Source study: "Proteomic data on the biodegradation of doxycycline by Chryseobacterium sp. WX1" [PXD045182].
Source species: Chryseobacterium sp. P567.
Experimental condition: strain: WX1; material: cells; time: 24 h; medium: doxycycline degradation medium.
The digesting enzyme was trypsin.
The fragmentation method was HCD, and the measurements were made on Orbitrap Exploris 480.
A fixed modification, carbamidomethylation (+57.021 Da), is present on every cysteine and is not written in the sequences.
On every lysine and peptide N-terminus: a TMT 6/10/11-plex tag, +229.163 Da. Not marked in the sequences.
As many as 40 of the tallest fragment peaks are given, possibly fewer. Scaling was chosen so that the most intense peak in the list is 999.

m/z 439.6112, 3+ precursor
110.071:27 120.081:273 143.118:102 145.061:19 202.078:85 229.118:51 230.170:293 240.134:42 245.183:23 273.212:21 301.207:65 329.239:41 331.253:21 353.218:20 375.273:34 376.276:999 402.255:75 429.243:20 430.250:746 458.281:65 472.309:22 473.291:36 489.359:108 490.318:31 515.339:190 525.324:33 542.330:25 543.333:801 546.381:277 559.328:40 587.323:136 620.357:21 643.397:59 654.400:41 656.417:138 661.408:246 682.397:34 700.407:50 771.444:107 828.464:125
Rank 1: AEILDGLK
Confidence: very high
Modifications: only the fixed ones; Calculated monoisotopic mass: 1315.8117 Da; Precursor mass error: +0.1 ppm; Matched intensity: 79%; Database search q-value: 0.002; Order taken from the database: none
Marked peaks:
376.276 → y1+
489.359 → y2+
245.183 → y2++
546.381 → y3+
661.408 → y4+
301.207 → b1+
430.250 → b2+
543.333 → b3+
656.417 → b4+
771.444 → b5+
828.464 → b6+
643.397 → y4-H2O+
525.324 → b3-H2O+
273.212 → a1+
402.255 → a2+
515.339 → a3+
229.118 → internal LD
230.170 → cleaved tag